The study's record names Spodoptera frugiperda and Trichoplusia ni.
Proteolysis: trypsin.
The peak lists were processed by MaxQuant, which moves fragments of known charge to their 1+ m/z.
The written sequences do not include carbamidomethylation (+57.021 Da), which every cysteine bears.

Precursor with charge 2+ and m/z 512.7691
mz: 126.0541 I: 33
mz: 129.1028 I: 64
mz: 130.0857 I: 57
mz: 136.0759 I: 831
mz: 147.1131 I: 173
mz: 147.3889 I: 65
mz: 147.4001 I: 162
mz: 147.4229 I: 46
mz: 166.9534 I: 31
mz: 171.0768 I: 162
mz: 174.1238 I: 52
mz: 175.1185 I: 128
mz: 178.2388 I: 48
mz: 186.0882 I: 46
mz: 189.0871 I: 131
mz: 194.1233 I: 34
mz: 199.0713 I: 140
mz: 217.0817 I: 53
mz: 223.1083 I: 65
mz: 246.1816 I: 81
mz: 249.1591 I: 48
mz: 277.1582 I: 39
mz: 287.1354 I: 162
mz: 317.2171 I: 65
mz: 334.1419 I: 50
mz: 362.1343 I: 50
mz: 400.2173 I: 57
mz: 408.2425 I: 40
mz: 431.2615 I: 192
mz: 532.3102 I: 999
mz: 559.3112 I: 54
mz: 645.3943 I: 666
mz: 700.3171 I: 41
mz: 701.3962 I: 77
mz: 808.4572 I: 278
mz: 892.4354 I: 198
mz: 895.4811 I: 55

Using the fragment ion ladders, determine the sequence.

The precursor ion (m/z 512.7691, charge 2+) has a neutral mass of 1023.524 Da.

From the C-terminus, the y series, with water plus one proton (19.018) as its origin:
y1 147.1131: +128.0953 = K
y2 246.1816: +99.0685 = V
y3 317.2171: +71.0355 = A
y4 431.2615: +114.0444 = N
y5 532.3102: +101.0487 = T
y6 645.3943: +113.0841 = L/I
y7 808.4572: +163.0629 = Y
y8 895.4811: +87.0239 = S
What remains between the final y ion and the whole peptide (MH+)? 129.05 = E

ESYLTNAVK is the matched peptide, and its calculated mass is 1023.524 Da. These steps cannot tell L from I.

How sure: 99%
Interpreted peaks: y1-H2O 129.1028, y1-NH3 130.0857, Y immonium 136.0759, y1 147.1131, internal NA 186.0882, a2 189.0871, b2-H2O 199.0713, b2 217.0817, y2 246.1816, internal TNA 287.1354, y3 317.2171, b3-H2O 362.1343, internal LTNA 400.2173, y4 431.2615, y5 532.3102, y6 645.3943, y7 808.4572, y8 895.4811